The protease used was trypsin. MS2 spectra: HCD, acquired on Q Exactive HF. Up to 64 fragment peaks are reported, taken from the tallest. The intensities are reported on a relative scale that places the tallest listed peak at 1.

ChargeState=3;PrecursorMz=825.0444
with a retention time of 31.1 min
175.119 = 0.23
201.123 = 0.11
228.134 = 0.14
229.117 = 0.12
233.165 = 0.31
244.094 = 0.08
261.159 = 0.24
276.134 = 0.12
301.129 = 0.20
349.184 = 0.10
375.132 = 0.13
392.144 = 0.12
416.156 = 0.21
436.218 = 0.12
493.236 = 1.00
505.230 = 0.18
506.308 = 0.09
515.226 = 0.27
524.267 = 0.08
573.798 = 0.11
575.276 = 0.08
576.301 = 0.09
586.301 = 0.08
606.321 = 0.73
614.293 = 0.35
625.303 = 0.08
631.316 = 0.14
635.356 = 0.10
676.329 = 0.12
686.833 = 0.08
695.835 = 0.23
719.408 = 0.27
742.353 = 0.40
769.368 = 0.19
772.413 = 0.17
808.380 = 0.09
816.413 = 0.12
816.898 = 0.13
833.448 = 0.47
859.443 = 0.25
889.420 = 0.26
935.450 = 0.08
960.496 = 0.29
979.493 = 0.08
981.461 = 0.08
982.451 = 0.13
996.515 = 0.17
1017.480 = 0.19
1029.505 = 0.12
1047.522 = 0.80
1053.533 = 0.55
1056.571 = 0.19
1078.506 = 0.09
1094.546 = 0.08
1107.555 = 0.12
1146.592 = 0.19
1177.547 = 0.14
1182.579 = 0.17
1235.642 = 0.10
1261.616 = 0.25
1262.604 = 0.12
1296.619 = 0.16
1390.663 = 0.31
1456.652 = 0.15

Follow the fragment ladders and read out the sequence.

Precursor at m/z 825.0444 and 3+, hence neutral mass 2472.111 Da.

y ions in order from the C-terminus, measured from water plus a proton (19.018):
y1 175.119: +156.101 = R
y3 349.184: +174.065 = tentatively S + S
y4 436.218: +87.034 = S
y5 493.236: +57.018 = G
y6 606.321: +113.085 = L/I
y7 719.408: +113.087 = L/I
y8 833.448: +114.040 = N
y9 996.515: +163.067 = Y
y10 1053.533: +57.018 = G
y11 1182.579: +129.046 = E
y12 1296.619: +114.040 = N
y13 1456.652: +160.033 = C(+57.02)
Delta (MH+ - last y): 1016.47 = an unresolved gap

b series read N-terminus first; origin at a proton (1.007):
b2 301.129: +300.122 = a gap that may be H + Y, or N + W (this step gives no order)
b3 416.156: +115.027 = D
b4 515.226: +99.070 = V
b5 614.293: +99.067 = V
b6 742.353: +128.060 = Q
b7 889.420: +147.067 = F
b8 1017.480: +128.060 = Q

Together the steps give [300.122]DVVQFQC(+57.02)NEGYNLLGS[174.065]R, with each open stretch written as its mass. Leu and Ile weigh the same, so both are written L.

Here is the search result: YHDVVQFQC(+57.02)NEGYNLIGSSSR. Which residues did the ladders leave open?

YH accounts for the 300.122 gap (calc. 300.122).
SS accounts for the 174.065 gap (calc. 174.064).
Its calculated mass is 2472.113 Da, and the precursor gives 2472.111.

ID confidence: near certain
Interpreted peaks:
y1 175.119
y3 349.184
y4 436.218
y5 493.236
y6 606.321
y7 719.408
y8 833.448
y9 996.515
y10 1053.533
y11 1182.579
y12 1296.619
y13 1456.652
b2 301.129
b3 416.156
b4 515.226
b5 614.293
b6 742.353
b7 889.420
b8 1017.480
y9-NH3 979.493
a5 586.301
int. VQ 228.134
int. NE 244.094
int. QF 276.134
Another precursor seems to contribute: LFEDVSTSHEAFLR (2+, m/z 825.91): b2 261.159, b4 505.230, y4 506.308, y5 635.356, y6 772.413, y7 859.443, y8 960.496, y9 1047.522, y10 1146.592, y11 1261.616, y12 1390.663